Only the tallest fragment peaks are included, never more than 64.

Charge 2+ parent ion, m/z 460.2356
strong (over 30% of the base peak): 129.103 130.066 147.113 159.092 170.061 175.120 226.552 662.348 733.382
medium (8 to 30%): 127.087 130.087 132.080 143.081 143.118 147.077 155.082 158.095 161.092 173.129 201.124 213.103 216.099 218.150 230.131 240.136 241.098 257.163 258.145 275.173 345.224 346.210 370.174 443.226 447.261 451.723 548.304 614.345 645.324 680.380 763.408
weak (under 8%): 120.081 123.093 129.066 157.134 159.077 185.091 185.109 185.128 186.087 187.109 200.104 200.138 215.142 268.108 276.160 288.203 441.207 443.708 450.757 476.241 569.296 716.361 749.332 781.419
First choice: WANTTAQK
Conf.: near certain
Calculated mass: 918.4559 Da
Backbone bonds with an ion: 7 of 7
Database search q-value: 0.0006
Neutral mass: 918.457 Da
Interpreted peaks: [(159.092, "imm. W"), (129.103, "y1-18"), (147.113, "y1"), (733.382, "y7"), (662.348, "y6"), (230.131, "a2"), (130.087, "y1-17"), (258.145, "y2-17"), (548.304, "y5"), (346.210, "y3"), (275.173, "y2"), (447.261, "y4"), (451.723, "prec-17^2+"), (257.163, "y2-18"), (645.324, "y6-17"), (716.361, "y7-17")]

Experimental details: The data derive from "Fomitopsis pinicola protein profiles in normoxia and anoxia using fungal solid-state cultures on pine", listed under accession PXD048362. Organism(s): Fomitopsis pinicola. enzyme=trypsin. Mass spectrometer: Orbitrap Exploris 480.